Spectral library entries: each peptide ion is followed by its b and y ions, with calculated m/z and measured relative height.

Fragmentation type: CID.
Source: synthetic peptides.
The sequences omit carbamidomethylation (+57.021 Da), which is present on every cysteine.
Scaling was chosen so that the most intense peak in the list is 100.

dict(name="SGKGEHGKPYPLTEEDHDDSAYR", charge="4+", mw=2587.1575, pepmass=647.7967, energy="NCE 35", peaks={199.431: (0.8, "b6^3+"), 205.113: (0.4, "y3^2+"), 218.438: (0.7, "b7^3+"), 230.114: (0.8, "b5^2+"), 261.137: (5.6, "b8^3+"), 273.156: (1.5, "b3"), 288.460: (1.8, "y7^3+"), 293.487: (0.5, "b9^3+"), 306.143: (2.0, "y5^2+"), 327.154: (3.0, "b7^2+"), 330.177: (1.7, "b4"), 338.182: (1.5, "y2"), 380.193: (0.6, "b11^3+"), 391.201: (36.6, "b8^2+"), 409.219: (3.8, "y3"), 432.186: (11.4, "y7^2+"), 439.728: (1.6, "b9^2+"), 446.513: (3.1, "y11^3+"), 451.570: (1.8, "b13^3+"), 459.220: (7.6, "b5"), 484.208: (6.2, "y12^3+"), 489.699: (6.0, "y8^2+"), 494.584: (1.6, "b14^3+"), 496.251: (12.2, "y4"), 516.558: (16.7, "y13^3+"), 521.259: (23.2, "b10^2+"), 537.599: (3.5, "b15^3+"), 554.221: (9.5, "y9^2+"), 570.913: (4.0, "y14^3+"), 575.941: (4.5, "b16^3+"), 596.279: (16.4, "b6"), 603.264: (25.2, "y15^3+"), 611.278: (16.4, "y5"), 621.627: (26.1, "b17^3+"), 626.328: (34.4, "b12^2+"), 653.300: (5.4, "b7"), 659.969: (4.5, "b18^3+"), 664.969: (4.2, "y17^3+"), 669.266: (14.6, "y11^2+"), 676.852: (1.7, "b13^2+"), 698.312: (9.7, "b19^3+"), 710.656: (15.5, "y18^3+"), 725.808: (24.3, "y12^2+"), 726.305: (24.3, "y6"), 727.322: (9.6, "b20^3+"), 741.373: (6.7, "b14^2+"), 751.001: (4.6, "b21^3+"), 774.334: (100.0, "y13^2+"), 781.395: (24.6, "b8"), 805.356: (3.2, "b22^3+"), 805.894: (7.9, "b15^2+"), 815.375: (10.3, "y21^3+"), 834.382: (3.1, "y22^3+"), 855.866: (8.4, "y14^2+"), 863.364: (20.6, "y7"), 863.408: (20.6, "b16^2+"), 878.448: (2.1, "b9"), 904.392: (84.4, "y15^2+"), 968.440: (6.0, "y16^2+"), 978.391: (3.1, "y8"), 989.451: (0.7, "b18^2+"), 996.950: (3.2, "y17^2+"), 1041.511: (4.1, "b10"), 1065.480: (0.6, "y18^2+"), 1090.480: (0.8, "b20^2+"), 1107.434: (1.9, "y9"), 1125.999: (1.0, "b21^2+"), 1158.512: (0.3, "y20^2+"), 1236.476: (1.6, "y10"), 1251.648: (0.1, "b12"), 1337.524: (1.8, "y11"), 1450.608: (0.5, "y12"), 1547.661: (0.5, "y13")})

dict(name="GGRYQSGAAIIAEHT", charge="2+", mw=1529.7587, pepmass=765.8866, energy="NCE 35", peaks={257.124: (11.8, "y2"), 271.151: (1.7, "b3"), 386.167: (4.8, "y3"), 389.186: (0.6, "b8^2+"), 413.227: (0.1, "y8^2+"), 424.704: (1.5, "b9^2+"), 434.215: (1.4, "b4"), 457.204: (16.4, "y4"), 481.246: (5.8, "b10^2+"), 537.788: (3.8, "b11^2+"), 549.283: (0.9, "y11^2+"), 562.273: (5.8, "b5"), 570.288: (18.6, "y5"), 573.307: (4.4, "b12^2+"), 637.828: (3.6, "b13^2+"), 649.305: (6.7, "b6"), 683.372: (13.2, "y6"), 706.327: (79.3, "b7"), 706.357: (79.3, "b14^2+"), 708.865: (2.2, "y13^2+"), 737.376: (3.1, "y14^2+"), 754.409: (5.0, "y7"), 777.364: (7.5, "b8"), 825.446: (1.4, "y8"), 848.401: (15.0, "b9"), 882.468: (4.3, "y9"), 961.485: (46.1, "b10"), 969.500: (3.8, "y10"), 1074.569: (55.9, "b11"), 1097.559: (1.1, "y11"), 1145.606: (39.5, "b12"), 1260.622: (3.1, "y12"), 1274.649: (100.0, "b13"), 1411.708: (0.1, "b14")})

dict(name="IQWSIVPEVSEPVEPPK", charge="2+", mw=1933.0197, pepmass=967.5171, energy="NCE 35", peaks={341.218: (9.1, "y3"), 428.229: (1.9, "b3"), 470.261: (1.2, "y4"), 515.261: (1.2, "b4"), 555.787: (0.2, "y10^2+"), 569.329: (0.4, "y5"), 604.314: (0.2, "y11^2+"), 628.345: (7.4, "b5"), 653.848: (0.1, "y12^2+"), 666.382: (6.4, "y6"), 710.390: (13.5, "y13^2+"), 727.414: (23.8, "b6"), 753.906: (0.4, "y14^2+"), 795.425: (3.3, "y7"), 824.466: (0.6, "b7"), 846.946: (8.5, "y15^2+"), 882.457: (8.6, "y8"), 910.975: (0.3, "y16^2+"), 953.509: (0.6, "b8"), 981.525: (2.4, "y9"), 1052.578: (6.0, "b9"), 1110.568: (1.4, "y10"), 1139.609: (1.4, "b10"), 1207.620: (100.0, "y11"), 1268.652: (3.0, "b11"), 1306.689: (29.3, "y12"), 1419.773: (1.8, "y13"), 1464.773: (1.2, "b13"), 1506.805: (2.3, "y14"), 1593.816: (9.9, "b14"), 1690.869: (0.1, "b15"), 1692.884: (1.7, "y15")})

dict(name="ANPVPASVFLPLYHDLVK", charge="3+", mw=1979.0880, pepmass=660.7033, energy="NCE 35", peaks={186.087: (0.4, "b2"), 246.181: (0.1, "y2"), 283.140: (1.2, "b3"), 359.265: (0.1, "y3"), 382.208: (5.2, "b4"), 474.292: (0.1, "y4"), 479.261: (0.1, "b5"), 492.779: (1.2, "y8^2+"), 550.298: (0.1, "b6"), 611.351: (0.2, "y5"), 622.856: (0.5, "y10^2+"), 637.330: (3.2, "b7"), 715.906: (0.8, "y12^2+"), 736.399: (0.1, "b8"), 751.424: (0.7, "y13^2+"), 774.414: (0.2, "y6"), 799.951: (100.0, "y14^2+"), 811.422: (0.6, "b15^2+"), 849.485: (1.9, "y15^2+"), 883.467: (0.1, "b9"), 887.499: (0.1, "y7"), 955.033: (0.2, "y17^2+"), 984.551: (1.8, "y8"), 996.551: (0.2, "b10"), 1097.635: (0.4, "y9"), 1244.704: (0.2, "y10"), 1343.772: (0.1, "y11"), 1430.804: (0.1, "y12")})

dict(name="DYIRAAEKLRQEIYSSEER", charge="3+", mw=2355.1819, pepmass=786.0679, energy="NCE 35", peaks={279.098: (1.3, "b2"), 304.138: (24.0, "y5^2+"), 304.162: (24.0, "y2"), 385.669: (0.1, "y6^2+"), 392.182: (0.9, "b3"), 410.203: (0.1, "b7^2+"), 433.204: (1.8, "y3"), 442.211: (0.1, "y7^2+"), 474.251: (0.2, "b8^2+"), 520.236: (2.2, "y4"), 530.793: (1.8, "b9^2+"), 548.283: (3.8, "b4"), 607.268: (3.8, "y5"), 608.844: (10.1, "b10^2+"), 619.320: (1.2, "b5"), 648.813: (2.5, "y10^2+"), 672.873: (3.5, "b11^2+"), 690.357: (3.2, "b6"), 705.355: (5.4, "y11^2+"), 737.394: (13.4, "b12^2+"), 769.402: (39.6, "y12^2+"), 770.332: (14.7, "y6"), 793.936: (1.5, "b13^2+"), 819.400: (17.2, "b7"), 833.923: (1.4, "y13^2+"), 869.442: (7.2, "y14^2+"), 875.468: (4.8, "b14^2+"), 883.416: (12.2, "y7"), 904.961: (19.9, "y15^2+"), 918.984: (1.6, "b15^2+"), 947.495: (2.7, "b8"), 962.500: (4.5, "b16^2+"), 983.011: (0.8, "y16^2+"), 1027.021: (100.0, "b17^2+"), 1039.553: (0.7, "y17^2+"), 1060.579: (1.7, "b9"), 1091.542: (33.4, "b18^2+"), 1140.517: (7.8, "y9"), 1216.680: (0.2, "b10"), 1296.618: (0.1, "y10"), 1344.738: (0.1, "b11"), 1473.781: (0.1, "b12"), 1537.797: (0.1, "y12")})

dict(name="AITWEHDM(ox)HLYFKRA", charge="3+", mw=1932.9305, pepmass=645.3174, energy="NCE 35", peaks={185.128: (0.9, "b2"), 246.156: (0.9, "y2"), 261.163: (0.3, "y4^2+"), 286.176: (2.7, "b3"), 342.695: (1.0, "y5^2+"), 369.682: (0.4, "b6^2+"), 374.251: (1.4, "y3"), 399.237: (3.1, "y6^2+"), 427.196: (0.9, "b7^2+"), 472.255: (0.5, "b4"), 500.713: (1.3, "b8^2+"), 521.319: (7.2, "y4"), 541.284: (16.2, "y8^2+"), 569.243: (11.8, "b9^2+"), 598.798: (7.1, "y9^2+"), 601.298: (6.6, "b5"), 625.785: (13.0, "b10^2+"), 667.327: (13.4, "y10^2+"), 684.383: (24.1, "y5"), 707.316: (2.7, "b11^2+"), 731.848: (14.4, "y11^2+"), 738.357: (1.9, "b6"), 797.467: (6.6, "y6"), 824.888: (37.7, "y12^2+"), 844.898: (3.6, "b13^2+"), 853.384: (10.8, "b7"), 875.412: (100.0, "y13^2+"), 931.954: (0.6, "y14^2+"), 934.526: (1.4, "y7"), 1000.419: (1.3, "b8"), 1081.561: (2.0, "y8"), 1137.478: (1.6, "b9"), 1196.588: (0.4, "y9"), 1250.562: (0.1, "b10"), 1333.647: (0.1, "y10"), 1413.626: (0.1, "b11"), 1462.690: (0.1, "y11")})

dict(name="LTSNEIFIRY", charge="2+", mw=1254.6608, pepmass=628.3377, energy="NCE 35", peaks={182.081: (2.0, "y1"), 215.139: (11.8, "b2"), 302.171: (0.6, "b3"), 338.182: (62.1, "y2"), 356.213: (0.3, "y5^2+"), 416.214: (4.2, "b4"), 451.266: (30.5, "y3"), 477.756: (0.5, "y7^2+"), 521.272: (8.9, "y8^2+"), 537.801: (70.3, "b9^2+"), 545.257: (23.9, "b5"), 571.796: (8.4, "y9^2+"), 598.335: (100.0, "y4"), 658.341: (16.9, "b6"), 711.419: (52.7, "y5"), 805.409: (8.8, "b7"), 840.461: (15.6, "y6"), 918.493: (18.5, "b8"), 954.504: (10.4, "y7"), 1041.536: (53.0, "y8"), 1074.594: (5.3, "b9"), 1142.584: (4.5, "y9")})